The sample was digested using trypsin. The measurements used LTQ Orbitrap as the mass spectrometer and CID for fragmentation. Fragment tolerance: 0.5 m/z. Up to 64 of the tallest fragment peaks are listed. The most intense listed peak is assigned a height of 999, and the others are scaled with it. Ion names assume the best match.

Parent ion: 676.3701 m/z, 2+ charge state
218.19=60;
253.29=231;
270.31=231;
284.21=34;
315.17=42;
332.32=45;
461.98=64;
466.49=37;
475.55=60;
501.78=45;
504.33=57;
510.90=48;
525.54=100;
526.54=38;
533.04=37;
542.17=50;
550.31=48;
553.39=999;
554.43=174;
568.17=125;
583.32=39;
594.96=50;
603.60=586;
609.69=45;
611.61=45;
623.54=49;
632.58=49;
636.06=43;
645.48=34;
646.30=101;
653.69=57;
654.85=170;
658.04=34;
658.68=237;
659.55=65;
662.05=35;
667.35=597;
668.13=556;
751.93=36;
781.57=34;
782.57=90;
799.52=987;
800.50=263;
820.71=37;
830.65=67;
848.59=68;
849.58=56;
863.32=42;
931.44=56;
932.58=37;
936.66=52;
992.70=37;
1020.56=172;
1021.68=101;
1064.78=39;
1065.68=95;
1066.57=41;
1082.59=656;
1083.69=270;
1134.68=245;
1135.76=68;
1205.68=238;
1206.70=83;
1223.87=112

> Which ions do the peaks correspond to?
{"218.19": "y2", "332.32": "y3", "504.33": "y5", "799.52": "y8", "1082.59": "y11", "270.31": "b2", "553.39": "b5", "848.59": "b8", "1020.56": "b10", "1134.68": "b11", "568.17": "b11^2", "1205.68": "b12", "603.60": "b12^2", "315.17": "y3-NH3", "781.57": "y8-H2O", "782.57": "y8-NH3", "1065.68": "y11-NH3", "253.29": "b2-NH3", "830.65": "b8-H2O", "992.70": "a10", "667.35": "precursor-H2O^2", "554.43": "b5+i", "800.50": "y8+i", "1021.68": "b10+i", "1066.57": "y11-NH3+i", "1083.69": "y11+i", "1135.76": "b11+i", "1206.70": "b12+i"}

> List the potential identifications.
LRPGEPPTTANAK - very strong

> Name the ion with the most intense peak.
The peak at m/z 553.39 is the ion b5, which here means the first 5 residues (LRPGE), charge 1+.

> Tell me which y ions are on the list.
y2, y3, y5, y8 and y11.